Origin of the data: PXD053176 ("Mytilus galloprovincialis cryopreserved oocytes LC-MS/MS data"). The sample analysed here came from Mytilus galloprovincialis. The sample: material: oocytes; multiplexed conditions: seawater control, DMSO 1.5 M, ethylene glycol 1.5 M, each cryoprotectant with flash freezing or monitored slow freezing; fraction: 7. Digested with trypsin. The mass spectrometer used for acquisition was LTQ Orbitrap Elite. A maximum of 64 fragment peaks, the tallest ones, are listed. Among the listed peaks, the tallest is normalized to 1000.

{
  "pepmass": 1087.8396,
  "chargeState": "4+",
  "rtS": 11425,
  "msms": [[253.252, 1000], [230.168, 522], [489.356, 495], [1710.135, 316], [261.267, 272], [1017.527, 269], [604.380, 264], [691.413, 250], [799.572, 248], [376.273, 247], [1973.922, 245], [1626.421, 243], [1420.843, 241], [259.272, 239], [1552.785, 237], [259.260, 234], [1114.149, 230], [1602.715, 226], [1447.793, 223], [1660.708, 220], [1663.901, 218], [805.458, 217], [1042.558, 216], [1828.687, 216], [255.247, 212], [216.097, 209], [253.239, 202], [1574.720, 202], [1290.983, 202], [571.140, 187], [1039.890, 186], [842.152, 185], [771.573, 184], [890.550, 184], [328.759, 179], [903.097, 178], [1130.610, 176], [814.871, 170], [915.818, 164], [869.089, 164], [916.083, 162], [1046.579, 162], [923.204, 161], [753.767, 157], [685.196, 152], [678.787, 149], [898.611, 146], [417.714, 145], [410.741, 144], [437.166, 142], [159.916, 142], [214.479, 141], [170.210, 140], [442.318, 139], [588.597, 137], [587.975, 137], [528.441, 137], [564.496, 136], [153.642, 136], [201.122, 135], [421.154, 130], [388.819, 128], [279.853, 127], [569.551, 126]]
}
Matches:
- (+229.16)-IVK(+229.16)PQGEK(+229.16)PDEFEQSISQALLELEM(+15.99)NSDLK(+229.16), 90%
Mods: a TMT 6/10/11-plex tag on the N-terminus, a TMT 6/10/11-plex tag on K3, a TMT 6/10/11-plex tag on K8, oxidation on M25 and a TMT 6/10/11-plex tag on K30
Calculated mass: 4347.3695 Da
Mass error: -9.2 ppm
Bond coverage: 8 of 29
Species: Mytilus galloprovincialis
Order not fixed by the main ion series: I1-V2, P4-D10, E11-M25
Labelled peaks:
| m/z | ion |
|---|---|
| 230.168 | whole tag |
| 376.273 | y1 |
| 442.318 | b2 |
| 489.356 | y2 |
| 604.380 | y3 |
| 691.413 | y4 |
| 771.573 | a3 |
| 799.572 | b3 |
| 805.458 | y5 |
| 890.550 | b10^2 |
| 1017.527 | y7-CH4SO |
| 1130.610 | y8-CH4SO |
| 1447.793 | b20-H2O^2 |